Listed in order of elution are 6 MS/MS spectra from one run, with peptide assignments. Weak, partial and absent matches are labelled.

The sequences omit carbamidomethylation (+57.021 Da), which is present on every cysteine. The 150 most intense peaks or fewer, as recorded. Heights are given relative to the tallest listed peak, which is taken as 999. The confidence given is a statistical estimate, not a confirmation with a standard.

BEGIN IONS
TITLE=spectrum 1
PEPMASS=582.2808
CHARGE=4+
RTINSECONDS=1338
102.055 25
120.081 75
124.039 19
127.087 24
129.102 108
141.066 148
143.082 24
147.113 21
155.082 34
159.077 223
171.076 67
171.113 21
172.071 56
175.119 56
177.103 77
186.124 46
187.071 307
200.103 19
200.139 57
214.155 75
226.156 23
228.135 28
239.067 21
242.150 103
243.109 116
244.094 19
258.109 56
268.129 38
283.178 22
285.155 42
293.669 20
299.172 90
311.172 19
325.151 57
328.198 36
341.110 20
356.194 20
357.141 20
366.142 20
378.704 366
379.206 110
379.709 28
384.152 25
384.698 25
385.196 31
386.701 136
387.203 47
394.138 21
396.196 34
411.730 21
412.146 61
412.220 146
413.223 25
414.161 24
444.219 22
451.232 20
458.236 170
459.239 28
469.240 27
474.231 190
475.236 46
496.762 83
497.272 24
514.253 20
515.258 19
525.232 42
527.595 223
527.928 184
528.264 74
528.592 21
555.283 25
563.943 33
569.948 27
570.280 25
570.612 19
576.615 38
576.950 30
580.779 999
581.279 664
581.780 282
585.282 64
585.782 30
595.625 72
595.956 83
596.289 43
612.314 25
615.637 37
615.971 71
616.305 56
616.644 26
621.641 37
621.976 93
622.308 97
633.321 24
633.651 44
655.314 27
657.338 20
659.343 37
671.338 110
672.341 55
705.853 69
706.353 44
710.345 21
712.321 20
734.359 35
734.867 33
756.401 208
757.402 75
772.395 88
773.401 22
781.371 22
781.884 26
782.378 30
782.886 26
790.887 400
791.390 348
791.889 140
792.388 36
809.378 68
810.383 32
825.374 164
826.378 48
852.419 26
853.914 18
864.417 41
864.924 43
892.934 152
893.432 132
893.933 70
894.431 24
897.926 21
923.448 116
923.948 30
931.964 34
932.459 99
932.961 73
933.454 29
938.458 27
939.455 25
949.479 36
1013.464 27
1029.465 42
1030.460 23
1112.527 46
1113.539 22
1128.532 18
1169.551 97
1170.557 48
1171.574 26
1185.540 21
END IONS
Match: GEAGNIGFP(ox)GP(ox)KGPSGDPGKP(ox)GER (tentative); alternatively GEAGNIGFP(ox)GP(ox)KGPSGDP(ox)GKPGER (doubtful)
The site of the modification is ambiguous.
Neutral mass: 2325.094 Da
Assignments under the best match: 102.06 = imm E | 120.08 = imm F | 127.09 = GP-CO internal | 143.08 = P(ox)G-CO internal | 155.08 = GP internal | 159.08 = a2 | 171.08 = P(ox)G internal | 171.11 = IG internal | 172.07 = GN internal | 175.12 = y1 | 186.12 = KG internal | 187.07 = b2 | 200.14 = NI-CO internal | 214.16 = P(ox)K-CO internal | 228.14 = NI internal | 242.15 = P(ox)K internal | 243.11 = AGN internal | 258.11 = b3 | 283.18 = KGP internal | 285.16 = GNI internal | 299.17 = GP(ox)K internal | 356.19 = AGNI internal | 357.14 = PSGD internal | 378.70 = y7++ | 379.21 = y7++ M+1 | 379.71 = y7++ M+2 | 412.15 = b5-NH3 | 412.22 = P(ox)GP(ox)K internal | 413.22 = P(ox)GP(ox)K internal M+1 | 469.24 = P(ox)GP(ox)KG internal | 474.23 = y4 | 475.24 = y4 M+1 | 525.23 = b6-NH3 | 527.60 = y16+++ | 527.93 = y16+++ M+1 | 528.26 = y16+++ M+2 | 576.62 = y17+++ | 576.95 = y17+++ M+1 | 585.28 = y12++ | 585.78 = y12++ M+1 | 595.63 = y18+++ | 595.96 = y18+++ M+1 | 596.29 = y18+++ M+2 | 633.32 = y19+++ | 633.65 = y19+++ M+1 | 659.34 = y6 | 671.34 = y20+++ | 705.85 = y14++ | 706.35 = y14++ M+1 | 734.36 = y15++ | 734.87 = y15++ M+1 | 756.40 = y7 | 757.40 = y7 M+1 | 781.88 = y16-H2O++ | 782.38 = y16-NH3++ | 782.89 = y16-NH3++ M+1 | 790.89 = y16++ | 791.39 = y16++ M+1 | 791.89 = y16++ M+2 | 792.39 = y16++ M+3 | 825.37 = b18-H2O++ | 864.42 = y17++ | 864.92 = y17++ M+1 | 892.93 = y18++ | 893.43 = y18++ M+1 | 893.93 = y18++ M+2 | 894.43 = y18++ M+3 | 949.48 = y19++ | 1029.47 = b11 | 1030.46 = b11 M+1 | 1112.53 = y11 | 1113.54 = y11 M+1 | 1169.55 = y12 | 1170.56 = y12 M+1

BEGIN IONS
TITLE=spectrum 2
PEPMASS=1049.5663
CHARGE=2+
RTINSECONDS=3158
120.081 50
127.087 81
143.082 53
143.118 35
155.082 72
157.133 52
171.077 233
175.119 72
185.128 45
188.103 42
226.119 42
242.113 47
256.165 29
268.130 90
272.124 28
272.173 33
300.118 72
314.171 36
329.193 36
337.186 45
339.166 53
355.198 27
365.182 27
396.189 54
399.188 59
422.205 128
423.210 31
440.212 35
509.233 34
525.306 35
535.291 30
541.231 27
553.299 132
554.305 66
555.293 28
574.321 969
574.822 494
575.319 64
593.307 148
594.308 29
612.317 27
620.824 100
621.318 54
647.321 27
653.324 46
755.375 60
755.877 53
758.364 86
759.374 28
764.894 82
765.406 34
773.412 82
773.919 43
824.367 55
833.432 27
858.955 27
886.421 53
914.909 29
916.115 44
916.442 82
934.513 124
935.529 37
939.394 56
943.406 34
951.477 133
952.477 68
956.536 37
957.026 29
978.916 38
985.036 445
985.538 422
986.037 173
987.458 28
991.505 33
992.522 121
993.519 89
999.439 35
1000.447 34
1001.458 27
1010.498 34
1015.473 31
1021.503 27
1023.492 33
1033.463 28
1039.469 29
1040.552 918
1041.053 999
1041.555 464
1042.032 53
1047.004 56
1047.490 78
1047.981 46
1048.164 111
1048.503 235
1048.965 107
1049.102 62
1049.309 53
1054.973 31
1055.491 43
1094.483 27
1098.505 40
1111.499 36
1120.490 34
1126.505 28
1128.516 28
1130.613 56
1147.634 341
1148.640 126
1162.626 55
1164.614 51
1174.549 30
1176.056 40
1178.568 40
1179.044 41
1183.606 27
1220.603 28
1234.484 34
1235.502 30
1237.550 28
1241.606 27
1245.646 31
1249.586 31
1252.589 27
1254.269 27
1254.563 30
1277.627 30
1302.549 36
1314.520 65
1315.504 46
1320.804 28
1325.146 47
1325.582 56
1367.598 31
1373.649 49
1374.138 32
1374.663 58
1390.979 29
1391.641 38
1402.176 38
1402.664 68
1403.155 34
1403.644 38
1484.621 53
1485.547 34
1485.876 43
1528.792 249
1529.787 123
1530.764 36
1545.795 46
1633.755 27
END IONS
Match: EGPVGLP(ox)GIDGRP(ox)GPIGPAGPR (doubtful)
Neutral mass: 2097.118 Da
Assignments: 127.09 = GP-CO internal | 143.08 = P(ox)G-CO internal | 155.08 = GP internal | 171.08 = P(ox)G internal | 175.12 = y1 | 226.12 = GPA internal | 268.13 = P(ox)GP internal | 272.17 = y2 | 329.19 = y3 | 365.18 = b4-H2O | 399.19 = P(ox)GID internal | 422.21 = b5-H2O | 423.21 = b5-H2O M+1 | 440.21 = b5 | 525.31 = a6 | 535.29 = b6-H2O | 553.30 = b6 | 554.31 = b6 M+1 | 574.32 = y12++ | 574.82 = y12++ M+1 | 575.32 = y12++ M+2 | 764.89 = y16-NH3++ | 773.41 = y16++ | 773.92 = y16++ M+1 | 934.51 = y10 | 951.48 = b10 | 952.48 = b10 M+1 | 956.54 = y20++ | 985.04 = y21++ | 985.54 = y21++ M+1 | 986.04 = y21++ M+2 | 1040.55 = p-H2O++ | 1041.05 = p-H2O++ M+1 | 1041.56 = p-H2O++ M+2 | 1130.61 = y12-NH3 | 1147.63 = y12 | 1148.64 = y12 M+1 | 1164.61 = b12 | 1245.65 = y13-NH3 | 1528.79 = y16-NH3 | 1529.79 = y16-NH3 M+1

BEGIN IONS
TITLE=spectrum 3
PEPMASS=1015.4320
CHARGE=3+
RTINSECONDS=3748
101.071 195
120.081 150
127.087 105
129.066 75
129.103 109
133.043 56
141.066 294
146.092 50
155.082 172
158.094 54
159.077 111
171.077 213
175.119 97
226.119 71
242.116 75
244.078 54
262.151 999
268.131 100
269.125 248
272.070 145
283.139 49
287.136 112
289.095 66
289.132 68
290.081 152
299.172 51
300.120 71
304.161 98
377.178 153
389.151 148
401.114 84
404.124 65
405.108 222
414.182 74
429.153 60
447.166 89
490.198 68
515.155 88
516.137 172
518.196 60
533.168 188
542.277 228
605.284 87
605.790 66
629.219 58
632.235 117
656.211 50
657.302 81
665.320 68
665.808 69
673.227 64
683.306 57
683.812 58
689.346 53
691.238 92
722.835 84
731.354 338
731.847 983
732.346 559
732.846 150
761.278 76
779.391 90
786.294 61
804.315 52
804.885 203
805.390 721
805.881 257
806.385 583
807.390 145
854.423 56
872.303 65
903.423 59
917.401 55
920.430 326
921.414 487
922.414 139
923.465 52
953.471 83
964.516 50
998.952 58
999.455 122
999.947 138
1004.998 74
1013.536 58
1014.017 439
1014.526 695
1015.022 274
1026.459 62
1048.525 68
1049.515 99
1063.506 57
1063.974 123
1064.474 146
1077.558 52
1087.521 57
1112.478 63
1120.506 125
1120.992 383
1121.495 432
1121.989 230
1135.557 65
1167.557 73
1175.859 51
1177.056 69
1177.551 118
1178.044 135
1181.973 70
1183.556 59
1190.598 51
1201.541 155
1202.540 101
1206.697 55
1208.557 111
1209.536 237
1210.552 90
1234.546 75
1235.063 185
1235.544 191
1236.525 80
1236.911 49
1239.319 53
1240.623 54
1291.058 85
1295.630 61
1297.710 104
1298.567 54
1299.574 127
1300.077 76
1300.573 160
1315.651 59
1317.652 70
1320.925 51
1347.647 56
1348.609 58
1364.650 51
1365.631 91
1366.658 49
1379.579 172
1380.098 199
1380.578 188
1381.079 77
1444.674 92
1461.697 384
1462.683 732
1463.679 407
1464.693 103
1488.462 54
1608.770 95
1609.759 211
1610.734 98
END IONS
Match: GTQCEDINECEVFPGVCKN(deam)GLCVN(deam)SR (fairly confident)
Matched intensity: 57%
Source protein: Fibrillin-1 (Fbn1, Q61554)
Protein positions: 907-932
Species: Mus musculus
Neutral mass: 3043.274 Da
Residues whose order the peaks leave open: G1-T2, C10-V12, G15-V16, N19-V23
Assignments: 101.07 = imm Q | 120.08 = imm F | 127.09 = PG-CO internal | 133.04 = imm C(cam) | 141.07 = b2-H2O | 155.08 = PG internal | 158.09 = y1-NH3 | 159.08 = b2 | 175.12 = y1 | 262.15 = y2 | 269.13 = b3-H2O | 272.07 = CE-H2O internal | 287.14 = b3 | 289.10 = QC internal | 289.13 = CK internal | 290.08 = CE internal | 377.18 = y3 | 389.15 = CEV internal | 404.12 = NEC internal | 405.11 = CED internal | 414.18 = PGVC internal | 429.15 = b4-H2O | 447.17 = b4 | 518.20 = CEDI internal | 533.17 = QCED internal | 542.28 = PGVCK internal | 605.28 = y10++ | 605.79 = y10++ M+1 | 657.30 = PGVCKN(deam) internal | 673.23 = b6-H2O | 691.24 = b6 | 722.84 = y13-H2O++ | 731.35 = y6-H2O | 731.85 = y13++ | 732.35 = y13++ M+1 | 732.85 = y13++ M+2 | 804.32 = b7 | 805.39 = y14++ | 921.41 = y8 | 922.41 = y8 M+1 | 999.46 = y17++ | 1049.52 = y9 | 1063.97 = y18++ | 1064.47 = y18++ M+1 | 1120.99 = y19++ | 1121.50 = y19++ M+1 | 1121.99 = y19++ M+2 | 1177.55 = y20++ | 1178.04 = y20++ M+1 | 1209.54 = y10 | 1235.06 = y21++ | 1291.06 = y22-NH3++ | 1299.57 = y22++ | 1300.08 = y22++ M+1 | 1300.57 = y22++ M+2 | 1348.61 = y12-NH3 | 1365.63 = y12 | 1379.58 = y23++ | 1444.67 = y13-H2O | 1462.68 = y13 | 1463.68 = y13 M+1 | 1464.69 = y13 M+2 | 1609.76 = y14

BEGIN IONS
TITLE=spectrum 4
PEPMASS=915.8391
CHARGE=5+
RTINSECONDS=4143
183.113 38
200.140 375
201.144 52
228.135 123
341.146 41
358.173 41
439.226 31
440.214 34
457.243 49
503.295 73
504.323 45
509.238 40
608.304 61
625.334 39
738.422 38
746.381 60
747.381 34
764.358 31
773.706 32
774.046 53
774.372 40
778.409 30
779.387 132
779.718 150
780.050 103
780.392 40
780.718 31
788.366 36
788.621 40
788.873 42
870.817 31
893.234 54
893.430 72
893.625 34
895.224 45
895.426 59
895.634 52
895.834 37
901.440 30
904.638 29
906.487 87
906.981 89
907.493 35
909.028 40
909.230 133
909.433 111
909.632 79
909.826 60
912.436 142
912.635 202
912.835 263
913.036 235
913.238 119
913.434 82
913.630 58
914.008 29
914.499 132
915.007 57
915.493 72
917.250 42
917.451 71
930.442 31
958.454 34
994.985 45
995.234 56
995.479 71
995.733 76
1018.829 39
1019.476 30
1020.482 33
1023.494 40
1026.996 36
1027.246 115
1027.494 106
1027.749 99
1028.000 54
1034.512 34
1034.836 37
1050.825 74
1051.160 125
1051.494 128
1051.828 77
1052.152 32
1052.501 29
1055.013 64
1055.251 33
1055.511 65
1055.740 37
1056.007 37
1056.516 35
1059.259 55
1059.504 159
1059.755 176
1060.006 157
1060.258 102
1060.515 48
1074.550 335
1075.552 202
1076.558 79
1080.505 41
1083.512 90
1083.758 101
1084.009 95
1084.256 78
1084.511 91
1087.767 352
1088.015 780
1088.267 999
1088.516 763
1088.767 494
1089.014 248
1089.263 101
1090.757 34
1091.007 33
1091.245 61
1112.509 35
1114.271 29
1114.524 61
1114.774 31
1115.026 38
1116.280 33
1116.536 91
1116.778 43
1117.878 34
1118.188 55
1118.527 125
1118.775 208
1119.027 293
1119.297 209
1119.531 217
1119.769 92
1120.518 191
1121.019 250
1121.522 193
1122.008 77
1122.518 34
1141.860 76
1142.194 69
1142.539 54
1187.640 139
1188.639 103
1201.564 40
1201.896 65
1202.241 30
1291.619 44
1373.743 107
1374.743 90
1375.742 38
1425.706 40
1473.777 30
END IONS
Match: NLNEQGLRDIANSPHELYRN(deam)NYATMRPDSTEIDQDTINR (doubtful); alternatively NLNEQGLRDIANSPHELYRNNYATMRPDSTEIDQDTINR via the M+1 peak (doubtful); alternatively NLNEQGLRDIAN(deam)SPHELYRNNYATMRPDSTEIDQDTINR (doubtful); alternatively NLN(deam)EQGLRDIANSPHELYRNNYATMRPDSTEIDQDTINR (doubtful)
The 1 Da shift has two readings: isotope or deamidation.
Neutral mass: 4574.159 Da
Assignments under the best match: 200.14 = a2 | 201.14 = a2 M+1 | 228.14 = b2 | 503.30 = y4 | 746.38 = y6 | 747.38 = y6 M+1 | 779.39 = b20+++ | 779.72 = b20+++ M+1 | 780.05 = b20+++ M+2 | 895.43 = b23+++ | 912.44 = p-NH3^5 | 912.64 = p-NH3^5 M+1 | 912.84 = p-NH3^5 M+2 | 913.04 = p-NH3^5 M+3 | 1023.49 = b9-NH3 | 1050.83 = y26+++ | 1051.16 = y26+++ M+1 | 1051.49 = y26+++ M+2 | 1051.83 = y26+++ M+3 | 1120.52 = y19++ | 1121.02 = y19++ M+1 | 1121.52 = y19++ M+2 | 1291.62 = y11 | 1425.71 = b13

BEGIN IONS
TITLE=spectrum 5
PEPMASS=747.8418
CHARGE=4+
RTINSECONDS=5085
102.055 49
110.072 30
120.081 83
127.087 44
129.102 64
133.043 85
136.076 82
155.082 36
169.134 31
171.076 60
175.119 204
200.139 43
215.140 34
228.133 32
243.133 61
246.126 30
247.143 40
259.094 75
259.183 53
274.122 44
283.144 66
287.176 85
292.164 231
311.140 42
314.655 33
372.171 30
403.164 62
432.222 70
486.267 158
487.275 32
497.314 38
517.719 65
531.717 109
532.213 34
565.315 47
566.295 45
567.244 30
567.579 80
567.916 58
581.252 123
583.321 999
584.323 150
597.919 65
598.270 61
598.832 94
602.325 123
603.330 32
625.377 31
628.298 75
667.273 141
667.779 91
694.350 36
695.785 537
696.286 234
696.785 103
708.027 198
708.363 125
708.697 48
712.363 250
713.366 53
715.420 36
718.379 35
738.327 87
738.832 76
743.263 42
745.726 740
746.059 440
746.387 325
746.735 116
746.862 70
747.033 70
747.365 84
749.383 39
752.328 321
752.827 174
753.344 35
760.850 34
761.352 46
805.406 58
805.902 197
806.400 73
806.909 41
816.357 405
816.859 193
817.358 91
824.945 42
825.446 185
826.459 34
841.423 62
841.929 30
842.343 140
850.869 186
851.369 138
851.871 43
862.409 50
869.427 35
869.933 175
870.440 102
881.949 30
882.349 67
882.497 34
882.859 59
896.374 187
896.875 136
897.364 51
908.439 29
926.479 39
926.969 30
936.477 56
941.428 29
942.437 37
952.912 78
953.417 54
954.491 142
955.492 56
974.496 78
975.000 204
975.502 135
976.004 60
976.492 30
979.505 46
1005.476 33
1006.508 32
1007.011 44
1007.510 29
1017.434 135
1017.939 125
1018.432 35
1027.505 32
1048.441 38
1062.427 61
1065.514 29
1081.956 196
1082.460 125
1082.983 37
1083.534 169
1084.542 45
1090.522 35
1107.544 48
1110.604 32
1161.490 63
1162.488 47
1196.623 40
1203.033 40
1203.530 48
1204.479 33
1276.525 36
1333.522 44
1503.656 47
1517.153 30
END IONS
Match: RCECHVGYVGDGLQCLEELEPPVDR via the M+1 peak (confident)
Matched intensity: 52%
Source protein: Stabilin-1 (Stab1, Q8R4Y4)
Protein positions: 2159-2183
Species: Mus musculus
Neutral mass: 2987.338 Da (M+1 peak)
Residues whose order the peaks leave open: R1-V6, G7-Y8, G10-D11, P22-D24
Assignments: 102.06 = imm E | 110.07 = imm H | 133.04 = imm C(cam) | 136.08 = imm Y | 175.12 = y1 | 215.14 = LE-CO internal | 243.13 = LE internal | 246.13 = CL-CO internal | 259.09 = EE internal | 274.12 = CL internal | 292.16 = y5++ | 403.16 = CLE internal | 486.27 = y4 | 531.72 = b8++ | 565.32 = y5-H2O | 566.30 = y5-NH3 | 581.25 = b9++ | 583.32 = y5 | 584.32 = y5 M+1 | 597.92 = b15+++ | 667.27 = b11++ | 667.78 = b11++ M+1 | 694.35 = y6-H2O | 695.79 = b12++ | 696.29 = b12++ M+1 | 696.79 = b12++ M+2 | 712.36 = y6 | 713.37 = y6 M+1 | 752.33 = b13++ | 752.83 = b13++ M+1 | 816.36 = b14++ | 816.86 = b14++ M+1 | 817.36 = b14++ M+2 | 825.45 = y7 | 842.34 = b6 | 896.37 = b15++ | 896.88 = b15++ M+1 | 936.48 = y8-H2O | 952.91 = b16++ | 953.42 = b16++ M+1 | 954.49 = y8 | 955.49 = y8 M+1 | 1017.43 = b17++ | 1017.94 = b17++ M+1 | 1018.43 = b17++ M+2 | 1062.43 = b8 | 1065.51 = y9-H2O | 1081.96 = b18++ | 1082.46 = b18++ M+1 | 1083.53 = y9 | 1084.54 = y9 M+1 | 1161.49 = b9 | 1162.49 = b9 M+1 | 1196.62 = y10 | 1203.03 = b20++ | 1203.53 = b20++ M+1 | 1503.66 = b13

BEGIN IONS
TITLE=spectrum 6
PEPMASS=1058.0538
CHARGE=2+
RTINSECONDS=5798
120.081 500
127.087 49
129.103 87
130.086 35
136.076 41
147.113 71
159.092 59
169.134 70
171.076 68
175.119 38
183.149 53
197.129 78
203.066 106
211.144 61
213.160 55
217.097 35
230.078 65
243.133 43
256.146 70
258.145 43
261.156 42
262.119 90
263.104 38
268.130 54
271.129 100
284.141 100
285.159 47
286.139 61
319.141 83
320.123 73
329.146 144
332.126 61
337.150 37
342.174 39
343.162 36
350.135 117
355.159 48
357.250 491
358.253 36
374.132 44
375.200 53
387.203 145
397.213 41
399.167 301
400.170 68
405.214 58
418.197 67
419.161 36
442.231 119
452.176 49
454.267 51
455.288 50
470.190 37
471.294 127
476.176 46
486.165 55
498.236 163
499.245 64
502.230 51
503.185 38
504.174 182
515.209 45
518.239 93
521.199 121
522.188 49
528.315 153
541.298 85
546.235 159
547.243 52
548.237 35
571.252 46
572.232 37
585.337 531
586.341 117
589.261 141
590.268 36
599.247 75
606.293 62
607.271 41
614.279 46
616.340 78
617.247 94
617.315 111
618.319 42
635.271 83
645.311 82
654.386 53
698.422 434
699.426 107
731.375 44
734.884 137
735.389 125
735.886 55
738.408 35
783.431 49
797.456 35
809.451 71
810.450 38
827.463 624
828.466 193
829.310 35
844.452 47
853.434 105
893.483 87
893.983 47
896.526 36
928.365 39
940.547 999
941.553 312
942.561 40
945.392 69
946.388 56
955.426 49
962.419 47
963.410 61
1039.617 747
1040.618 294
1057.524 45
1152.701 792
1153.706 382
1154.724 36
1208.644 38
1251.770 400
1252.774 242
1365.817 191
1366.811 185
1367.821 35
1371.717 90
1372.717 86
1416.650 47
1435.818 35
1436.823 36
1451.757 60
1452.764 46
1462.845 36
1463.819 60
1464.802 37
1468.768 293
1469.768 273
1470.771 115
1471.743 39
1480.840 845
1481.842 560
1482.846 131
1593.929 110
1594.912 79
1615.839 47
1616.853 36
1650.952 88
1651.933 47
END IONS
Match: SDFN(deam)GLN(deam)NVLVIELGGNPLK (leaning)
Neutral mass: 2114.093 Da
Assignments: 120.08 = imm F | 129.10 = y1-H2O | 130.09 = y1-NH3 | 147.11 = y1 | 183.15 = PL-CO internal | 203.07 = b2 | 211.14 = PL internal | 213.16 = VL internal | 230.08 = N(deam)N internal | 243.13 = IE internal | 263.10 = DF internal | 286.14 = N(deam)GL internal | 320.12 = FN(deam)G internal | 329.15 = N(deam)NV internal | 332.13 = b3-H2O | 343.16 = LN(deam)N internal | 350.14 = b3 | 357.25 = y3 | 358.25 = y3 M+1 | 442.23 = LN(deam)NV internal | 454.27 = y4-NH3 | 455.29 = LVIE internal | 471.29 = y4 | 504.17 = b5-H2O | 522.19 = b5 | 528.32 = y5 | 585.34 = y6 | 586.34 = y6 M+1 | 607.27 = a6 | 635.27 = b6 | 698.42 = y7 | 699.43 = y7 M+1 | 809.45 = y8-H2O | 810.45 = y8-H2O M+1 | 827.46 = y8 | 828.47 = y8 M+1 | 940.55 = y9 | 941.55 = y9 M+1 | 942.56 = y9 M+2 | 945.39 = b9-H2O | 946.39 = b9-H2O M+1 | 963.41 = b9 | 1039.62 = y10 | 1040.62 = y10 M+1 | 1152.70 = y11 | 1153.71 = y11 M+1 | 1251.77 = y12 | 1252.77 = y12 M+1 | 1365.82 = y13 | 1366.81 = y13 M+1 | 1367.82 = y13 M+2 | 1463.82 = y14-NH3 | 1480.84 = y14 | 1481.84 = y14 M+1 | 1482.85 = y14 M+2 | 1593.93 = y15 | 1650.95 = y16

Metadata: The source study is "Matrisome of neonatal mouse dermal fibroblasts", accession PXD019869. The sample was sourced from Mus musculus. Experimental condition: material: extracellular matrix deposited by neonatal dermal fibroblasts; genotype: wild type; extract: decellularized matrix, urea solubilized, deglycosylated, Lys-C/trypsin digest. The digest was prepared with trypsin. Which instrument? LTQ Orbitrap Velos.